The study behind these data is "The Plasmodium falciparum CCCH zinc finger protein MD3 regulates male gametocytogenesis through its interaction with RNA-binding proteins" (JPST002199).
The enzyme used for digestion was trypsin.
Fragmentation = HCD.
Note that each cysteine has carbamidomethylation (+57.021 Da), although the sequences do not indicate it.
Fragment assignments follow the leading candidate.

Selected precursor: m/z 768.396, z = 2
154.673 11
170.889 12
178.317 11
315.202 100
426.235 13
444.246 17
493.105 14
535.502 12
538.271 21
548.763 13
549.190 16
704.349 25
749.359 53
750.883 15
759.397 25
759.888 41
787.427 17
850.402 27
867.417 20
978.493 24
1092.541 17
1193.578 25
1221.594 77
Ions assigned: 315.202 is y3, 426.235 is y4-H2O, 444.246 is y4, 749.359 is b7, 759.397 is prec-H2O^2+, 759.888 is prec-NH3^2+, 787.427 is y7, 850.402 is b8, 978.493 is b9, 1092.541 is b10, 1221.594 is b11
Suggested sequence: RGYVASDTKNEPAK
Confidence: 0.90
Modifications: none; Formula: C65H106N20O23; Calculated monoisotopic mass: 1534.7740 Da; Matched intensity: 68%; Backbone bonds with an ion: 5 of 13; Stretches of unproven order: R1-D7, P12-K14